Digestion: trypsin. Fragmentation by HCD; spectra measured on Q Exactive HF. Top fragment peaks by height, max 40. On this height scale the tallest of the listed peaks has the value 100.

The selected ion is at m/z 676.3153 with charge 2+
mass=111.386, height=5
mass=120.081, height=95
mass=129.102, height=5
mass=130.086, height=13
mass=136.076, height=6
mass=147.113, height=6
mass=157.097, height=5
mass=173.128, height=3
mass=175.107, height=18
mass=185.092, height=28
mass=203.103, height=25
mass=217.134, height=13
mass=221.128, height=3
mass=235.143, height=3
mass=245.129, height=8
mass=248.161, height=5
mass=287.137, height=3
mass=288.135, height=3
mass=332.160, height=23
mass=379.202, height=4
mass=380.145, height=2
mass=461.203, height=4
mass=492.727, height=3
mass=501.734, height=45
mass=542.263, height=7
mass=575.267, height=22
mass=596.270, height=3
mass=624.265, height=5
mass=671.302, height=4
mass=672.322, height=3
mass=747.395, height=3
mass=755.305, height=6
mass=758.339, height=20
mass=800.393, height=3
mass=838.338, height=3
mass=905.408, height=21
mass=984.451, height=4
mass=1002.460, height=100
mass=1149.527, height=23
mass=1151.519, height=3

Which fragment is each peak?
- y1, 147.113
- y2, 248.161
- y3, 379.202
- y4, 542.263
- y5, 671.302
- y6, 758.339
- y7, 905.408
- y8, 1002.460
- y8++, 501.734
- y9, 1149.527
- y9++, 575.267
- b2, 203.103
- y1-H2O, 129.102
- y1-NH3, 130.086
- y8-H2O, 984.451
- y8-H2O++, 492.727
- b2-H2O, 185.092
- b3-H2O, 332.160
- a2, 175.107
- int. FP-CO, 217.134
- int. FP, 245.129
- int. SEY, 380.145
- int. PFSE, 461.203
- int. PFSEY, 624.265
- int. PFSEYM, 755.305
- Imm-F, 120.081
- Imm-Y, 136.076

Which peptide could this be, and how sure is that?
#1 TTFPFSEYMTK, very strong

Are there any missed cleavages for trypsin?
There are none.

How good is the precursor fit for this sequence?
With a calculated m/z of 676.3156, the error comes to -0.4 ppm.